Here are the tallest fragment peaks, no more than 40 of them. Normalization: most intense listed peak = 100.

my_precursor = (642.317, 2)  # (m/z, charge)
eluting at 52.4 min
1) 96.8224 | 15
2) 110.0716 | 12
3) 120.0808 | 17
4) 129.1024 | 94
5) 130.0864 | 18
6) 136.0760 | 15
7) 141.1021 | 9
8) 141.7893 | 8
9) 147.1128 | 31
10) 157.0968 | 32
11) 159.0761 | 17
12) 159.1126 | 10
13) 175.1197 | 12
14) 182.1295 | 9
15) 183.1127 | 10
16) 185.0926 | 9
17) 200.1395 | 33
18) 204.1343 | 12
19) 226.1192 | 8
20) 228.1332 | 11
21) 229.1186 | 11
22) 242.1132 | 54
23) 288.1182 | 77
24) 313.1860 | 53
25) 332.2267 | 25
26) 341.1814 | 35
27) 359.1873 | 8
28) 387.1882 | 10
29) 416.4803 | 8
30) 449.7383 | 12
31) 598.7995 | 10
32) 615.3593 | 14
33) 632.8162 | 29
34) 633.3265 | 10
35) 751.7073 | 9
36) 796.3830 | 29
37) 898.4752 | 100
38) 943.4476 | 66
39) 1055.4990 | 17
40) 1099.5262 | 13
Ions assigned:
mz,ion
147.1128,y1 +K
204.1343,y2 +G
332.2267,y3 +K
796.3830,y7
943.4476,y8 +F
598.7995,y11++ +PGV
185.0926,b2 +SP
242.1132,b3 +G
341.1814,b4 +V
129.1024,y1-H2O
130.0864,y1-NH3
157.0968,a2
313.1860,a4
120.0808,imm. F
Potential peptides:
- SPGVFFDSDKGK - near certain
Modified residues: none | Elemental formula: C58H86N14O19 | Monoisotopic mass: 1282.6194 Da | Explained intensity: 50% | Bond coverage: 8 of 11 | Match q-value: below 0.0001 | Protein: DNA-directed RNA polymerase subunit beta (rpoB, P0A8V4) | Protein positions: 152-163 | Species: Escherichia coli | Precursor neutral mass: 1282.619 Da | Residues the ladder does not order: F6-D9

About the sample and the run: Biological source: Escherichia coli. Experimental condition: strain: K-12; material: cell pellet; medium: M9 minimal medium with glucose. The protease used was trypsin. Acquired on Q Exactive Plus with HCD.